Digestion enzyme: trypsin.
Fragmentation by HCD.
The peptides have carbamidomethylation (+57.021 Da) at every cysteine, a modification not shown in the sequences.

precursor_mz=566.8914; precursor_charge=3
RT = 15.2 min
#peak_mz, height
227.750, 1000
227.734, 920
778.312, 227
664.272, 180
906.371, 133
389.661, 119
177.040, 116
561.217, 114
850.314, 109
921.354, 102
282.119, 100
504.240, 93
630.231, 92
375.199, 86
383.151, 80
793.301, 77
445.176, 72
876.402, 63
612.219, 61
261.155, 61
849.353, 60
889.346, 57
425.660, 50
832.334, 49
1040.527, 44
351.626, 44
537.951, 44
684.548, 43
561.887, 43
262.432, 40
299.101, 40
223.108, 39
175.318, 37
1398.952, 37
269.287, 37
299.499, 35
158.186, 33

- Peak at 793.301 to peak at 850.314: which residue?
  gap=57.013; residue=glycine (G); residue mass=57.021

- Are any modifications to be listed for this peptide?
  Nope.

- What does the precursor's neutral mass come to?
  Multiplying (m/z − 1.00728) by 3 gives a neutral mass of 1697.652 Da.

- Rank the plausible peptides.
  - SGHCTSYGANCENGGK [high, 99%]

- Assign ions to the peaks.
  {"y3": 261.16, "y4": 375.20, "y5": 504.24, "y6": 664.27, "y7": 778.31, "y7++": 389.66, "y8": 849.35, "y9": 906.37, "b3": 282.12, "b6": 630.23, "b7": 793.30, "b8": 850.31, "b8++": 425.66, "b9": 921.35, "y8-NH3": 832.33, "y9-NH3": 889.35, "y9-NH3++": 445.18, "b6-H2O": 612.22, "precursor-NH3+++": 561.22}

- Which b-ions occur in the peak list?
  b3, b6, b7, b8 and b9.

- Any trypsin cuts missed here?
  No, none.

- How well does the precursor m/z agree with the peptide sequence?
  Compared with the calculated m/z (566.8913), the error amounts to +0.1 ppm.

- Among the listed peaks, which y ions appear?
  y3, y4, y5, y6, y7, y8 and y9.